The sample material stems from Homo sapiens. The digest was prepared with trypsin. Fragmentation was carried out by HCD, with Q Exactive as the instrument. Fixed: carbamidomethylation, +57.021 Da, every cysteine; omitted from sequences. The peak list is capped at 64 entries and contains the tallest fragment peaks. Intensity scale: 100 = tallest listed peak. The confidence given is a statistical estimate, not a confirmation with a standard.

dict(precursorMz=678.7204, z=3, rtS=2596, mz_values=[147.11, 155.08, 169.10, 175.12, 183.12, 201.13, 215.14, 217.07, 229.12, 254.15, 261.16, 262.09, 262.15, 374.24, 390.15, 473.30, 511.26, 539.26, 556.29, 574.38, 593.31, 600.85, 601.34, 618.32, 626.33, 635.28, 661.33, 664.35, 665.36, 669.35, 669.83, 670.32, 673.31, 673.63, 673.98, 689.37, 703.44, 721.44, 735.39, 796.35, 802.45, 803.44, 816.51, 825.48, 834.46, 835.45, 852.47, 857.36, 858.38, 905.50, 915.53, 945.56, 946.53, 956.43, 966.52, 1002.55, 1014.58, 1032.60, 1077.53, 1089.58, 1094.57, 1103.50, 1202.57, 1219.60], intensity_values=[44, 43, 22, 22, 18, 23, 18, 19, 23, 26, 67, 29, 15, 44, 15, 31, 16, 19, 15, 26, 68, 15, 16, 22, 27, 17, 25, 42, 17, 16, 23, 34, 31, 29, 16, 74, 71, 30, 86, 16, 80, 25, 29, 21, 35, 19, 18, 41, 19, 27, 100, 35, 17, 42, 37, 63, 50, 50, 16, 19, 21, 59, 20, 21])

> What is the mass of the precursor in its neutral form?
Subtract 1.00728 from the m/z and multiply the result by 3: 2033.139 Da.

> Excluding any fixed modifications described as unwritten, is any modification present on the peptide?
Negative.

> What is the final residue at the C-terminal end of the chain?
Arginine, R.

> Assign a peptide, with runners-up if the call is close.
RPLPPAAIESPAVAAPAYSR - very high

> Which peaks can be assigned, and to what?
y1 at 175.12, y2 at 262.15, y5 at 593.31, b12++ at 600.85, y6 at 664.35, b7 at 703.44, y7 at 735.39, b8 at 816.51, y8 at 834.46, y9 at 905.50, b9 at 945.56, y10 at 1002.55, b10-H2O at 1014.58, b10 at 1032.60, y11 at 1089.58

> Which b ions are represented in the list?
b7, b8, b9, b10 and b12.